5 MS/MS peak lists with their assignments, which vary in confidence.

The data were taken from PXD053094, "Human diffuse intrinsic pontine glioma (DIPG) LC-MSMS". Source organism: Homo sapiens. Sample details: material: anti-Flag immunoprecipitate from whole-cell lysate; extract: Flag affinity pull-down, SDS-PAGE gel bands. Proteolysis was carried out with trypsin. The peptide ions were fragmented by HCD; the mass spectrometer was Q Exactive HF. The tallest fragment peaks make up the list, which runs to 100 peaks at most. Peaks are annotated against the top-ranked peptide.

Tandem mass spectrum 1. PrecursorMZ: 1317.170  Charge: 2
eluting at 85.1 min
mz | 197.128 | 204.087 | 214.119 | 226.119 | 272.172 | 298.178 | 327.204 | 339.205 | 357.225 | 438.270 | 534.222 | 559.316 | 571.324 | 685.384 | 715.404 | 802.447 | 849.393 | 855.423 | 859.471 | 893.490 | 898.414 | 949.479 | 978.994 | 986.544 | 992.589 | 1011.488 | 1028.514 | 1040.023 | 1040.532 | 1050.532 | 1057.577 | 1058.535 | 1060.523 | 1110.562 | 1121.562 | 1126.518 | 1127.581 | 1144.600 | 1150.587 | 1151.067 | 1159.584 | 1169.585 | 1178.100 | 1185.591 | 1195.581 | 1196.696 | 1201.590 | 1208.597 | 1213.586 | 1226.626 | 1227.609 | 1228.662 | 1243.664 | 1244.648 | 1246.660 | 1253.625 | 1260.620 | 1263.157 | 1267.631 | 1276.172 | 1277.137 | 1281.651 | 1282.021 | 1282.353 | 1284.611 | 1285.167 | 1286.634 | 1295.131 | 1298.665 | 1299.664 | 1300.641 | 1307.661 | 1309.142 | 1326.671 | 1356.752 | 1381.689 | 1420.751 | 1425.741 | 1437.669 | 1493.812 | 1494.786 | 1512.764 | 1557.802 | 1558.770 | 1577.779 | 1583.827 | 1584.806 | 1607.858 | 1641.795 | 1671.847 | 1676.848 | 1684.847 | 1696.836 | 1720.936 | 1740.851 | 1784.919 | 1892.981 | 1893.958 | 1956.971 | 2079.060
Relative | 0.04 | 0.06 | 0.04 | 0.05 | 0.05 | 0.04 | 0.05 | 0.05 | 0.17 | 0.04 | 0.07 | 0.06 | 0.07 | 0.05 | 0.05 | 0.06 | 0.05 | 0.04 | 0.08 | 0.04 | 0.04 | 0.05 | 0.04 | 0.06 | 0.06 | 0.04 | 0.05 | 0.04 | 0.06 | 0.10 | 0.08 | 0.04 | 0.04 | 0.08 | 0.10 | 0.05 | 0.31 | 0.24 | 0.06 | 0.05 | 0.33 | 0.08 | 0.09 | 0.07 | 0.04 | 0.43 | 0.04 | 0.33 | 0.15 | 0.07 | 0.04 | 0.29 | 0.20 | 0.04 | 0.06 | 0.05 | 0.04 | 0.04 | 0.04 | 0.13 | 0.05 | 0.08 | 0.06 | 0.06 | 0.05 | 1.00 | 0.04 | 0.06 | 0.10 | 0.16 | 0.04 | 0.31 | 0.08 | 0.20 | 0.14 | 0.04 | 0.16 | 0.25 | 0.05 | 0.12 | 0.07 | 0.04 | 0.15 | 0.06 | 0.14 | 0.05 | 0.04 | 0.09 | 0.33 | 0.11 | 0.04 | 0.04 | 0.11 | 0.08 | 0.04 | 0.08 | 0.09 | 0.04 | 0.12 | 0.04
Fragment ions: 357.225 = y(3); 559.316 = y(5); 715.404 = y(7); 802.447 = y(8); 949.479 = y(9); 1050.532 = y(10); 1121.562 = y(11); 1208.597 = y(12); 1307.661 = y(13); 1420.751 = y(14); 1557.802 = y(15); 1671.847 = y(16); 1784.919 = y(17); 1956.971 = y(19); 978.994 = y(19)^2; 1060.523 = y(20)^2; 1159.584 = y(22)^2; 1260.620 = y(24)^2; 849.393 = b(8); 1213.586 = b(11); 1326.671 = b(12); 1425.741 = b(13); 1512.764 = b(14); 1583.827 = b(15); 1684.847 = b(16); 1144.600 = y(12)-64; 1243.664 = y(13)-64; 1356.752 = y(14)-64; 1493.812 = y(15)-64; 1607.858 = y(16)-64; 1720.936 = y(17)-64; 1892.981 = y(19)-64; 1127.581 = y(22)-64^2; 1150.587 = y(22)-18^2; 1151.067 = y(22)-17^2; 1201.590 = y(23)-17^2; 197.128 = b(2)-18; 298.178 = b(3)-18; 1195.581 = b(11)-18; 1494.786 = b(14)-18; 1185.591 = a(11); 1285.167 = precursor-64^2; 534.222 = PTYGD internal
Peptide: LTTPTYGDLNHLVSATM(ox)SGVTTS(-h2o)LR (confidence 70%); LTTPTYGDLNHLVSATM(ox)SGVT(-h2o)TSLR (confidence 5%); LTTPTYGDLNHLVSATM(ox)SGVTT(-h2o)SLR (confidence 5%)
Localization is not certain.
Species: Homo sapiens | Observed mass: 2632.325 Da

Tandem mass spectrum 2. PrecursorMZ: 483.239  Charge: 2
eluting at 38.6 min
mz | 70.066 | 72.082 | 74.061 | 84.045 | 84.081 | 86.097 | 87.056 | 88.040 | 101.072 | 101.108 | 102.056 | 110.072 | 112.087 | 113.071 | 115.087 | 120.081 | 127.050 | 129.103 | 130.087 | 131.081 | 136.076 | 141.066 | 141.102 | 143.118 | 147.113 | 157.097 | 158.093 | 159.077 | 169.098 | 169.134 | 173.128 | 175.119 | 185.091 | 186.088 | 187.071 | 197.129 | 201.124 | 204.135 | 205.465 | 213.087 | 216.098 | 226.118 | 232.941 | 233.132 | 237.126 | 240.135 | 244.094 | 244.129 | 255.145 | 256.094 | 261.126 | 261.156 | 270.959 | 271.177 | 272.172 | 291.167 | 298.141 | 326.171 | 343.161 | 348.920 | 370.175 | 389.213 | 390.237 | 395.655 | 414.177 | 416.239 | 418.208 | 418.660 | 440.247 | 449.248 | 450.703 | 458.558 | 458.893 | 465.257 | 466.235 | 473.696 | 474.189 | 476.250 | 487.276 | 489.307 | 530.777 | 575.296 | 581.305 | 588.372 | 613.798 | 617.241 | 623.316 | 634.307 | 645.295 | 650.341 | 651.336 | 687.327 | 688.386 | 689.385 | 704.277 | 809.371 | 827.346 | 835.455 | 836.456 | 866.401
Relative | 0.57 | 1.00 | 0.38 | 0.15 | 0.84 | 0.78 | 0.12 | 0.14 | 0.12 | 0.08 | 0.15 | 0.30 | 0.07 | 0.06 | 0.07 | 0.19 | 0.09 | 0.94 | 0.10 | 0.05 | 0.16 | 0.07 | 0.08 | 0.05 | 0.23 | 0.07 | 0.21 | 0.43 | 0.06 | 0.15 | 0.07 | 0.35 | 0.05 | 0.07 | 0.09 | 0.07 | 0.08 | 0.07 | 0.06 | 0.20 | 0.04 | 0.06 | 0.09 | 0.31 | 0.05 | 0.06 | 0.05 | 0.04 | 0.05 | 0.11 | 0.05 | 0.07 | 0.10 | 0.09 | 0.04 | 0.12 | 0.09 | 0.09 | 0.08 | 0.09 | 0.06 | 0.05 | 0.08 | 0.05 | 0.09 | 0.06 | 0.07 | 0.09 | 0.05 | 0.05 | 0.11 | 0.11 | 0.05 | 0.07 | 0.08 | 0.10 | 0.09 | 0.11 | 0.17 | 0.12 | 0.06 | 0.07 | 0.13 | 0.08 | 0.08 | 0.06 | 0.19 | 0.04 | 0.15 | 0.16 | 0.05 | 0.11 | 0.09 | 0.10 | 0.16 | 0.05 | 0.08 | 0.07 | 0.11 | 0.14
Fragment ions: 147.113 = y(1); 261.156 = y(2); 389.213 = y(4); 476.250 = y(5); 623.316 = y(6); 809.371 = y(7); 866.401 = y(8); 157.097 = b(2); 343.161 = b(3); 130.087 = y(1)-17; 244.129 = y(2)-17; 129.103 = a(2); 216.098 = SGA internal; 72.082 = Imm-V; 84.081 = Imm-K-17; 87.056 = Imm-N; 101.108 = Imm-K; 120.081 = Imm-F
Peptide: VGE(cam)FSGANK (confidence 70%)
Observed mass: 964.463 Da

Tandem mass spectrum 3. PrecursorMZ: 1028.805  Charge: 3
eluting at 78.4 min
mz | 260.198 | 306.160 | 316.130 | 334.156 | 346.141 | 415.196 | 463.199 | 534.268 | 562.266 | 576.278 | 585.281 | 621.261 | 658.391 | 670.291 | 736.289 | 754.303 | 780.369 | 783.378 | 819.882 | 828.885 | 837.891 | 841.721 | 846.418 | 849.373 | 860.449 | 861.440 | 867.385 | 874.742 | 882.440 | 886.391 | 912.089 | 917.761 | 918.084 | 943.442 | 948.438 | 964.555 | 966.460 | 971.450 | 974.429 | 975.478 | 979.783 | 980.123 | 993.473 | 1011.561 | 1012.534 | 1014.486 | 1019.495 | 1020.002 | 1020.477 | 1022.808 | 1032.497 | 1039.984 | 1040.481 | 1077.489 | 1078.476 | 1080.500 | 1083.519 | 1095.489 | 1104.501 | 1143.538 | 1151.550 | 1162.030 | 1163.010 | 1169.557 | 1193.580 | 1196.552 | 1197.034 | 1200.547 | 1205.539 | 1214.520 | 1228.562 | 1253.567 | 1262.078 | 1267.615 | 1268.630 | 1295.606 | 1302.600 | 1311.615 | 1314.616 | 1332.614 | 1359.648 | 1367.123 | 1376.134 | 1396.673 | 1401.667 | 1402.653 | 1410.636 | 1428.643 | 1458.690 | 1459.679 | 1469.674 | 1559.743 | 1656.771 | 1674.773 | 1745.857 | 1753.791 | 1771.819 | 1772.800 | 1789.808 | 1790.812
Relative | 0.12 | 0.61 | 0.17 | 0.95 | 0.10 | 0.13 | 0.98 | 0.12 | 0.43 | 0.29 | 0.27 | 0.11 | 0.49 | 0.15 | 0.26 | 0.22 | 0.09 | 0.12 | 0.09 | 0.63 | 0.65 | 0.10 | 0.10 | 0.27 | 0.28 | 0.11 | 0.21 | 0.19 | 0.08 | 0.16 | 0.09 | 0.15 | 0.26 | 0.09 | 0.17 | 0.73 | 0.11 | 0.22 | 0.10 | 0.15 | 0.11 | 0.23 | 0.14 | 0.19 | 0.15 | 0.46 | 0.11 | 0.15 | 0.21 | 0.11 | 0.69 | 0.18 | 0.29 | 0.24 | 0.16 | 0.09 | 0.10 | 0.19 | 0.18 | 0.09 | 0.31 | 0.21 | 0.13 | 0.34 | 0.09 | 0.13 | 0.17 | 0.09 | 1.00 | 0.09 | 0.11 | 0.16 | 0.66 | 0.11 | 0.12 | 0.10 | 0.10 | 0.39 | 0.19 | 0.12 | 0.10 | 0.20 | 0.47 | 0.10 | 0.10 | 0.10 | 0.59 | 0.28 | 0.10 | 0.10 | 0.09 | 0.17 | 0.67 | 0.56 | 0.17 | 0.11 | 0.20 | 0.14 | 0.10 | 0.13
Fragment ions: 658.391 = y(5); 860.449 = y(7); 975.478 = y(8); 1032.497 = y(9); 1169.557 = y(10); 585.281 = y(10)^2; 1332.614 = y(11); 1674.773 = y(15); 837.891 = y(15)^2; 886.391 = y(16)^2; 971.450 = y(18)^2; 1039.984 = y(19)^2; 1104.501 = y(20)^2; 1162.030 = y(21)^2; 1205.539 = y(22)^2; 1262.078 = y(23)^2; 1311.615 = y(24)^2; 874.742 = y(24)^3; 1376.134 = y(25)^2; 917.761 = y(25)^3; 979.783 = y(26)^3; 334.156 = b(2); 463.199 = b(3); 562.266 = b(4); 1200.547 = b(10); 1410.636 = b(12); 1014.486 = y(9)-18; 1151.550 = y(10)-18; 576.278 = y(10)-18^2; 1314.616 = y(11)-18; 780.369 = y(14)-18^2; 1656.771 = y(15)-18; 828.885 = y(15)-18^2; 1753.791 = y(16)-18; 1095.489 = y(20)-18^2; 1197.034 = y(22)-17^2; 1253.567 = y(23)-17^2; 1302.600 = y(24)-18^2; 1367.123 = y(25)-18^2; 1295.606 = b(11)-18; 306.160 = a(2); 1022.808 = precursor-18^3; 316.130 = WE internal; 415.196 = WEV internal; 980.123 = y(26)^3+i; 1040.481 = y(19)^2+i
Peptide: FWEVISDEHGID(-h2o)PTGSYHGDSDLQLER (confidence 35%); FWEVISDEHGIDPT(-h2o)GSYHGDSDLQLER (confidence 30%); FWEVISDEHGIDPTGS(-h2o)YHGDSDLQLER (confidence 20%)
Localization is not certain.
Observed mass: 3083.393 Da

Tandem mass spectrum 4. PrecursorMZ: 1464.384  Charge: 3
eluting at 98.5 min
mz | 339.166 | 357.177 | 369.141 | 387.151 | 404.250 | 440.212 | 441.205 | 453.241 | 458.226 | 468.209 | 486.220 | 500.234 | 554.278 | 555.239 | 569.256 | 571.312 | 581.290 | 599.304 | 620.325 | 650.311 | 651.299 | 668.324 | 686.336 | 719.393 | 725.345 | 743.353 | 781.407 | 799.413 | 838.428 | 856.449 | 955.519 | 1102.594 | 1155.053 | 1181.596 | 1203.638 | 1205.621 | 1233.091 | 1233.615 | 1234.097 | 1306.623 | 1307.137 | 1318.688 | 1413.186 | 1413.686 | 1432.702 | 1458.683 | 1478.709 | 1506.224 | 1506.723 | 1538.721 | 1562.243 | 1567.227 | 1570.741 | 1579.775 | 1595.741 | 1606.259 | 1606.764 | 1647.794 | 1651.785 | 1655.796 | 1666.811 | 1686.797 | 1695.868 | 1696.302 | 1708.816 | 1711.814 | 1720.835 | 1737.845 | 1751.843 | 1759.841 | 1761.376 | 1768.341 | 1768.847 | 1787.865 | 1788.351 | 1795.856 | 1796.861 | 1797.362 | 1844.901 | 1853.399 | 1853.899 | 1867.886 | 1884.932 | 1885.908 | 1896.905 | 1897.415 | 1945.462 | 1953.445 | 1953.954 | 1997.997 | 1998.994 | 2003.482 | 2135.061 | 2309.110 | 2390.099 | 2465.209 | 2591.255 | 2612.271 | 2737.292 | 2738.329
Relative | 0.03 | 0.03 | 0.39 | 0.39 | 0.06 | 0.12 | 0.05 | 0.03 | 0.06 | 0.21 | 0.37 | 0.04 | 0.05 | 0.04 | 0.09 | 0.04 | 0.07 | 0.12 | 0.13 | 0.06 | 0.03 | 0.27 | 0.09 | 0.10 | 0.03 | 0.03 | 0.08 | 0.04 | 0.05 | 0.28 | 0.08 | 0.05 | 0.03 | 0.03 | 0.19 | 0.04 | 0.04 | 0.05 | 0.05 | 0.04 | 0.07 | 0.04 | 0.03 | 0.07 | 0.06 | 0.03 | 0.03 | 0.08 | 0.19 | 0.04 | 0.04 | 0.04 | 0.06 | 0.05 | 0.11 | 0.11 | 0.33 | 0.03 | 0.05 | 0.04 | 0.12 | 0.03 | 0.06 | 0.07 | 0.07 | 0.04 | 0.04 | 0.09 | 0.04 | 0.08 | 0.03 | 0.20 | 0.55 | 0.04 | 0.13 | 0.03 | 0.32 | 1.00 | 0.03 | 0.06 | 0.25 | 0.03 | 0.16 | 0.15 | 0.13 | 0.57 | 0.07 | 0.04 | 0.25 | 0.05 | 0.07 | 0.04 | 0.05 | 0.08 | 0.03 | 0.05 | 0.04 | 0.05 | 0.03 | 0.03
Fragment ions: 404.250 = y(4); 620.325 = y(6); 719.393 = y(7); 955.519 = y(9); 1102.594 = y(10); 1203.638 = y(11); 1432.702 = y(13); 1579.775 = y(14); 1666.811 = y(15); 1737.845 = y(16); 1884.932 = y(17); 1997.997 = y(18); 2135.061 = y(19); 2309.110 = y(20); 1155.053 = y(20)^2; 2465.209 = y(22); 1233.091 = y(22)^2; 2612.271 = y(23); 1306.623 = y(23)^2; 1413.186 = y(25)^2; 1506.224 = y(27)^2; 1570.741 = y(28)^2; 1606.259 = y(29)^2; 1655.796 = y(30)^2; 1796.861 = y(33)^2; 1853.399 = y(34)^2; 1896.905 = y(35)^2; 1953.445 = y(36)^2; 387.151 = b(3); 486.220 = b(4); 599.304 = b(5); 686.336 = b(6); 799.413 = b(7); 856.449 = b(8); 1768.341 = b(32)^2; 1720.835 = y(16)-17; 1867.886 = y(17)-17; 1562.243 = y(28)-17^2; 1787.865 = y(33)-18^2; 1788.351 = y(33)-17^2; 1844.901 = y(34)-17^2; 369.141 = b(3)-18; 468.209 = b(4)-18; 581.290 = b(5)-18; 668.324 = b(6)-18; 781.407 = b(7)-18; 838.428 = b(8)-18; 1759.841 = b(32)-17^2; 458.226 = a(4); 571.312 = a(5); 339.166 = EQV-18 internal; 357.177 = EQV internal; 1413.686 = y(25)^2+i; 1506.723 = y(27)^2+i; 1606.764 = y(29)^2+i; 1768.847 = b(32)^2+i; 1797.362 = y(33)^2+i; 1998.994 = y(18)+i
Peptide: EEQVISLGPQVAEGENVFGVC(pam)HIFASFNDTFVHVTDLSGK (confidence 90%)
Mods: propionamide on C21 | Formula: C196H296N50O63S | Calculated mass: 4390.1216 Da | Species: Homo sapiens | Observed mass: 4390.130 Da

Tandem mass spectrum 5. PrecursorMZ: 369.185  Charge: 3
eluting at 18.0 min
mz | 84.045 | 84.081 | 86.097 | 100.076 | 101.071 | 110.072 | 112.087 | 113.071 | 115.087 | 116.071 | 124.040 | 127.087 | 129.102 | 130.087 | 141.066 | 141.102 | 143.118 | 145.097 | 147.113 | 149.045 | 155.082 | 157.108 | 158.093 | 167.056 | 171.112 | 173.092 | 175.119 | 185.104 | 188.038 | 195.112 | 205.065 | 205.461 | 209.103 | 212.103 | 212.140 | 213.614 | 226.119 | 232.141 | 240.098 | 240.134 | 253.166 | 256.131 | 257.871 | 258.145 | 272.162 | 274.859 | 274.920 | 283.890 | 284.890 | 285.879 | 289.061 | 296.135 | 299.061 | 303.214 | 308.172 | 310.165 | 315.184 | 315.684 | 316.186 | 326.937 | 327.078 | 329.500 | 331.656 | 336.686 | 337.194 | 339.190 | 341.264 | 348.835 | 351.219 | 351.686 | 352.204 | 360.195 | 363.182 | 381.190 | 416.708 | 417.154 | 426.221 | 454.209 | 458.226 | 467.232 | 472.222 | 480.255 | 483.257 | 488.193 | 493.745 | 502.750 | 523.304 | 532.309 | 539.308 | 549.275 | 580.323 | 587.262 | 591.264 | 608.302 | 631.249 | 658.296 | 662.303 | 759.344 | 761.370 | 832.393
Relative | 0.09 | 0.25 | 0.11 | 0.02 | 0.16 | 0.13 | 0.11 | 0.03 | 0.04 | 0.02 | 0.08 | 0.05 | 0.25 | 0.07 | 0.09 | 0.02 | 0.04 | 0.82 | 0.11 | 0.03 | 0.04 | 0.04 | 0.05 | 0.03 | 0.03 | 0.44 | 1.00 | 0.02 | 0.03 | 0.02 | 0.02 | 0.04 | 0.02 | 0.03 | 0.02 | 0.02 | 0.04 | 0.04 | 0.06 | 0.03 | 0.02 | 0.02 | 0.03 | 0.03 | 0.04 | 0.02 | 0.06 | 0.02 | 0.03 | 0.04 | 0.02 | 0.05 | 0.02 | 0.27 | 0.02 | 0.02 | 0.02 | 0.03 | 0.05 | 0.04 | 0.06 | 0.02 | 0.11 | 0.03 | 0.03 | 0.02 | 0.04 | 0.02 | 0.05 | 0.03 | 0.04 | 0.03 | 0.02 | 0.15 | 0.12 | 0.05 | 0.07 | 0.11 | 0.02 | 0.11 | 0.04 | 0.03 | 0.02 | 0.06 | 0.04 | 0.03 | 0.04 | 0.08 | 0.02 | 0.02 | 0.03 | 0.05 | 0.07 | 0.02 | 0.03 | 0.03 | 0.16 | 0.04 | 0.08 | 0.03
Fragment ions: 175.119 = y(1); 303.214 = y(2); 454.209 = y(3); 591.264 = y(4); 296.135 = y(4)^2; 662.303 = y(5); 331.656 = y(5)^2; 761.370 = y(6); 381.190 = y(6)^2; 416.708 = y(7)^2; 467.232 = y(8)^2; 502.750 = y(9)^2; 173.092 = b(2); 157.108 = y(1)-18; 158.093 = y(1)-17; 458.226 = y(8)-18^2; 493.745 = y(9)-18^2; 155.082 = b(2)-18; 256.131 = b(3)-18; 145.097 = a(2); 363.182 = precursor-18^3; 143.118 = AV-28 internal; 171.112 = AV internal; 209.103 = AH internal; 272.162 = TAV internal; 289.061 = HC(triox) internal; 308.172 = VAH internal; 417.154 = HC(triox)K internal; 488.193 = AHC(triox)K internal; 84.081 = Imm-K-17; 110.072 = Imm-H; 112.087 = Imm-R-17
Peptide: TATAVAHC(triox)KR (confidence 90%)
Mods: trioxidation on C8 | Formula: C43H76N16O16S | Calculated mass: 1104.5346 Da | Species: Homo sapiens | Observed mass: 1104.533 Da